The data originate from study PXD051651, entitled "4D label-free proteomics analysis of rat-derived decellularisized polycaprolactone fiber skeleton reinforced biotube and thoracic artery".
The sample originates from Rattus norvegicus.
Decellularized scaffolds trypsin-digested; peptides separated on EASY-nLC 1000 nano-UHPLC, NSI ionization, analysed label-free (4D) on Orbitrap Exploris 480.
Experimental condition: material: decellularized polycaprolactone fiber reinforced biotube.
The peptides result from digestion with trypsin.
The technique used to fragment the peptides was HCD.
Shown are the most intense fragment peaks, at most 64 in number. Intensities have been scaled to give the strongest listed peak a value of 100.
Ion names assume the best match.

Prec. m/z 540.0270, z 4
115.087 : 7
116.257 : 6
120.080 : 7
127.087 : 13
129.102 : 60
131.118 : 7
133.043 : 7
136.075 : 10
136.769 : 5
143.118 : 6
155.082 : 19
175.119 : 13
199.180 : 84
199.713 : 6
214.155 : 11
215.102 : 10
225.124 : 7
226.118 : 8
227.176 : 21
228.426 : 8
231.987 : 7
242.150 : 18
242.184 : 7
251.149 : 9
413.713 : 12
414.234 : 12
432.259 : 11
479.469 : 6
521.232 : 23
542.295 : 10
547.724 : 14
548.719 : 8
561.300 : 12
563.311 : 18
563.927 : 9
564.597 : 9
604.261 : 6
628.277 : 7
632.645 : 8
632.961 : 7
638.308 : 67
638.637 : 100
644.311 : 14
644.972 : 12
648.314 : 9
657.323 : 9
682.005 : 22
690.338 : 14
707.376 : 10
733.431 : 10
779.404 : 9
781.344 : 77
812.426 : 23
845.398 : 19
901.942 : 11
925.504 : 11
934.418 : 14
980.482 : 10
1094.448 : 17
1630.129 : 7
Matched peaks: 199.180 is a2; 781.344 is y12^2; 521.232 is y12^3; 682.005 is y16^3; 227.176 is b2; 845.398 is y13^2; 1094.448 is y8; 934.418 is y7; 644.311 is y15^3; 690.338 is y5; 547.724 is y8^2; 175.119 is y1; 561.300 is y4; 901.942 is y14^2; 432.259 is y3; 563.927 is y13^3; 628.277 is int(PQELC[+57.0215]); 133.043 is Imm-C(cam); 604.261 is y9^2
First choice: LLQLKPQELC[+57.0215]DEEEKER, 99%
Elemental formula: C91H153N25O33S
Calculated monoisotopic mass: 2156.0783 Da
Precursor error: +0.3 ppm
Intensity explained: 40%
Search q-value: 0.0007
Protein's organism: Rattus norvegicus